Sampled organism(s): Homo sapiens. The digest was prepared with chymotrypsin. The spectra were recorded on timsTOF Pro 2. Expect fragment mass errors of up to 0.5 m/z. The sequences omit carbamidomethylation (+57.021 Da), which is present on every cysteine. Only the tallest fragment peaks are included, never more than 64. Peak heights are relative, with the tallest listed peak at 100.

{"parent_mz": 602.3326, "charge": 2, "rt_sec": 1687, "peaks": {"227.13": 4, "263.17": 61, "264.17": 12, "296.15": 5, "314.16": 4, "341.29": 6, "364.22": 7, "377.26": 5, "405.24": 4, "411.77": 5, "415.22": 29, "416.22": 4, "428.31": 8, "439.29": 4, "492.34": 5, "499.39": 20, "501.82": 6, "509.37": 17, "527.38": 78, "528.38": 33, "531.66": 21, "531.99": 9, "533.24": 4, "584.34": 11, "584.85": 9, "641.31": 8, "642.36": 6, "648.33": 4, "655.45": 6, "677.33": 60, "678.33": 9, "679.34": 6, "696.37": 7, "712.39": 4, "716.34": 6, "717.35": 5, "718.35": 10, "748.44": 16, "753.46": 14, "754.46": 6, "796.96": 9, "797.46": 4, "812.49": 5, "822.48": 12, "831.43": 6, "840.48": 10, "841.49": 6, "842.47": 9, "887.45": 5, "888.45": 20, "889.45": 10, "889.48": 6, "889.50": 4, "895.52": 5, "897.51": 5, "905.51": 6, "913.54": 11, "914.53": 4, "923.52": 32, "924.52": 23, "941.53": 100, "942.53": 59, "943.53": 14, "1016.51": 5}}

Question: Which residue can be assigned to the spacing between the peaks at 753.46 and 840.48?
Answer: Difference 87.02, in line with serine (S) (residue mass 87.03).

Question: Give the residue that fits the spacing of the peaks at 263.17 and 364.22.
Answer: Spacing 101.05 -> threonine (T), residue mass 101.05.

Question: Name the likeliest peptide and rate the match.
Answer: {"KVLSVPESTPF": "very high"}

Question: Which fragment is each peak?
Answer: y2 (263.17), b3 (341.29), y3 (364.22), b4 (428.31), a5 (499.39), b5-H2O (509.37), b5 (527.38), b5 iso1 (528.38), y6 (677.33), y6 iso1 (678.33), b7 (753.46), b7 iso1 (754.46), a8 (812.49), b8-H2O (822.48), b8 (840.48), b8 iso1 (841.49), a9 (913.54), b9-H2O (923.52), b9 (941.53), b9 iso1 (942.53)

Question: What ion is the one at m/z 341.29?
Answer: m/z 341.29 is assigned as b3, that is, the first 3 residues (KVL), charge 1+.

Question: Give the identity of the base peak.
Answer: mz=941.53; ion=b9; description=the first 9 residues (KVLSVPEST), charge 1+

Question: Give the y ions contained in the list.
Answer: y2, y3 and y6.

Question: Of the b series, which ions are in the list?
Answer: b3, b4, b5, b7, b8 and b9.